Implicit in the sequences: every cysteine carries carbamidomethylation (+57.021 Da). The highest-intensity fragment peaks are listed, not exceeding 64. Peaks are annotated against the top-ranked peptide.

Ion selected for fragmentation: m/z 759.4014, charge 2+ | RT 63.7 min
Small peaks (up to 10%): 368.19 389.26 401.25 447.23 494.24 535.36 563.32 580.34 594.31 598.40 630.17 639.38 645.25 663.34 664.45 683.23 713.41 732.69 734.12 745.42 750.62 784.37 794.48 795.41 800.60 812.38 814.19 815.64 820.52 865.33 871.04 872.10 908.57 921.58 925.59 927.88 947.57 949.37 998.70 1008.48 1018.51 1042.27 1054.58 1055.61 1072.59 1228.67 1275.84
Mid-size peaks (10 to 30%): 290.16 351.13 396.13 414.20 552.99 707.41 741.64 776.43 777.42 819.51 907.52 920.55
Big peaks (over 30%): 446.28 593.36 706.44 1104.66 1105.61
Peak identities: 290.16 = y2; 389.26 = y3; 446.28 = y4; 593.36 = y5; 706.44 = y6; 819.51 = y7; 920.55 = y8; 1104.66 = y10; 552.99 = y10++; 1275.84 = y12; 414.20 = b4; 598.40 = b6; 812.38 = b8; 925.59 = b9; 1072.59 = b10; 1228.67 = b12; 396.13 = b4-H2O; 494.24 = b5-NH3; 580.34 = b6-H2O; 794.48 = b8-H2O; 795.41 = b8-NH3; 907.52 = b9-H2O; 1054.58 = b10-H2O; 750.62 = prec-H2O++; 447.23 = y4 isotope; 594.31 = y5 isotope; 707.41 = y6 isotope; 820.52 = y7 isotope; 921.58 = y8 isotope; 1105.61 = y10 isotope
Top candidate: ELGNPSTIIFGVDR
Probability correct: 99%
Modified residues: none | Calculated mass: 1516.7886 Da | Precursor mass error: -0.2 ppm | Matched intensity: 71% | Bond coverage: 9 of 13 | Precursor neutral mass: 1516.788 Da

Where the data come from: Species of origin: Cutibacterium granulosum DSM 20700. Digestion: trypsin. Instrument used: Orbitrap Fusion Lumos. Fragmentation used: CID. Fragment tolerance: 0.5 m/z.